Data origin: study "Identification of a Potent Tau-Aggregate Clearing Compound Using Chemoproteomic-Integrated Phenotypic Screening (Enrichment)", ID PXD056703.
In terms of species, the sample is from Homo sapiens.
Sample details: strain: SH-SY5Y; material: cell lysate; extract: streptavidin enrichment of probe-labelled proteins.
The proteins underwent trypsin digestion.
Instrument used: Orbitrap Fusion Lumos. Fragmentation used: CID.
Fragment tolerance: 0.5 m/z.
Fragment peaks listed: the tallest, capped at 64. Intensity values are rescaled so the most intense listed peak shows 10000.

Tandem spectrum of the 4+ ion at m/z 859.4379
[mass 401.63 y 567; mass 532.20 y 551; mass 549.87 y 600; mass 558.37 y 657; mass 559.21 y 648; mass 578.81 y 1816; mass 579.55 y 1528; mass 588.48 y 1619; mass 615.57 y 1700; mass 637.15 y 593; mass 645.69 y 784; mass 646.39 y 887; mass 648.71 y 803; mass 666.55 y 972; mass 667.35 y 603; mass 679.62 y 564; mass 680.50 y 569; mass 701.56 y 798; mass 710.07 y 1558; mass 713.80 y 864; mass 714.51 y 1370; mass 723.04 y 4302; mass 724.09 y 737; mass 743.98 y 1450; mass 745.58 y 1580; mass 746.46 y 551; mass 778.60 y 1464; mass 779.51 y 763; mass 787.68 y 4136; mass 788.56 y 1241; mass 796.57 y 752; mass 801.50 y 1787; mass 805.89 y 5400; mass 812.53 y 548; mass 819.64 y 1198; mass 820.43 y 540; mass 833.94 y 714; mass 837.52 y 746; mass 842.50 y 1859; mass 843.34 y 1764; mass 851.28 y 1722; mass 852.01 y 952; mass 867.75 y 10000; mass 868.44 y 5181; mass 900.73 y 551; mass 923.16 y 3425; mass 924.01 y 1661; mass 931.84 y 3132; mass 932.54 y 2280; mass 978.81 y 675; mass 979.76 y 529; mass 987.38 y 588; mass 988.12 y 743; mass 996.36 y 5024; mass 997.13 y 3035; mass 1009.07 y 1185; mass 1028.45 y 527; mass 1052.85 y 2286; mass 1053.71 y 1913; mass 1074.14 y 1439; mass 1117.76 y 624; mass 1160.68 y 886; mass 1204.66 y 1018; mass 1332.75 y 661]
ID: SEPVK[TMT6plex]EESSELEQPFAQDTSSVGPDRK[TMT6plex]
Probability correct: 99%
Elemental formula: C141[13C]8H238N36[15N]2O54
Calculated monoisotopic mass: 3433.7255 Da
Error: -0.9 ppm
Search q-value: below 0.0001
Order not fixed by the main ion series: S1-E7, S9-E10, P14-F15, Q17-D18, T19-S21, G23-D25, R26-K27
Fragment matches:
- 532.20: y2
- 558.37: b8^2+
- 578.81: y14^3+
- 588.48: y9^2+
- 666.55: b10^2+
- 710.07: y11^2+
- 723.04: b11^2+
- 745.58: y12^2+
- 787.68: b12^2+
- 801.50: y5
- 842.50: b13-H2O^2+
- 851.28: b13^2+
- 867.75: y14^2+
- 900.73: y6
- 931.84: y15^2+
- 996.36: y16^2+
- 1009.07: b16^2+
- 1028.45: b7
- 1052.85: y17^2+
- 1160.68: y19^2+